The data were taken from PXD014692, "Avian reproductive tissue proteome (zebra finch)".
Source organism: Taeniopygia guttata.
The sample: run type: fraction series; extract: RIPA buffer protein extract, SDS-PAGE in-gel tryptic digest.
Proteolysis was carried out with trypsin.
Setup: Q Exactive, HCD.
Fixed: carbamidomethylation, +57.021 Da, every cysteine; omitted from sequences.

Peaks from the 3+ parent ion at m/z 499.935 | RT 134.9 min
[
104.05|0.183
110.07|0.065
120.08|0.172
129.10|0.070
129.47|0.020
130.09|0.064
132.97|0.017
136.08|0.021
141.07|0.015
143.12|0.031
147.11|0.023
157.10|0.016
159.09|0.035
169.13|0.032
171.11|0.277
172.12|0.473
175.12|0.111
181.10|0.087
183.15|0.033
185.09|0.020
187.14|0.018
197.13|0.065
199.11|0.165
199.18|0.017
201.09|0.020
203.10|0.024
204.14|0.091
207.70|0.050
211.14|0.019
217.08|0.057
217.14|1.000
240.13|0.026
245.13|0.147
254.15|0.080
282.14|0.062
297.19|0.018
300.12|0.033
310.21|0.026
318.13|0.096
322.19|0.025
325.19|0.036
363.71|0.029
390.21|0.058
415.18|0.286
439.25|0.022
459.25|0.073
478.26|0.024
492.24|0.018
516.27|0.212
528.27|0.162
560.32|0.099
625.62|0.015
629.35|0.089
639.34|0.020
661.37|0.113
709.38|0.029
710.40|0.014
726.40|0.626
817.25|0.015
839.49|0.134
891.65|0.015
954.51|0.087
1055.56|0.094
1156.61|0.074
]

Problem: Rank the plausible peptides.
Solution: MIPTTDLPLGHFR 99%

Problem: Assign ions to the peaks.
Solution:
a2: 217.14
y6: 726.40
int(PTTD): 415.18
int(LG): 171.11
y4: 516.27
imm(M): 104.05
imm(F): 120.08
int(PT): 199.11
int(PTTDL): 528.27
b2: 245.13
y7: 839.49
y1: 175.12
int(TTD): 318.13
y9: 1055.56
y5: 629.35
int(PT-H2O): 181.10
y8: 954.51
y10: 1156.61
y3: 459.25
imm(H): 110.07
int(TD): 217.08
int(TTD-H2O): 300.12
int(IP-CO): 183.15
int(LG-CO): 143.12
y6-NH3: 709.38
y6 2+: 363.71
y2: 322.19
int(TT): 203.10
int(DLPL): 439.25
int(TT-H2O): 185.09
int(IP): 211.14

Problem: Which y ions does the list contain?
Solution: y1, y2, y3, y4, y5, y6, y7, y8, y9 and y10.

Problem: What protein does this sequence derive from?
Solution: Cytochrome c oxidase subunit 2 (COX2, Q27GW5), residues 121 to 133.

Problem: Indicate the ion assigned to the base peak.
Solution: The identity of the m/z 217.14 peak is a2: the first 2 residues (MI), charge 1+, minus CO.

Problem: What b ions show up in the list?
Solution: b2.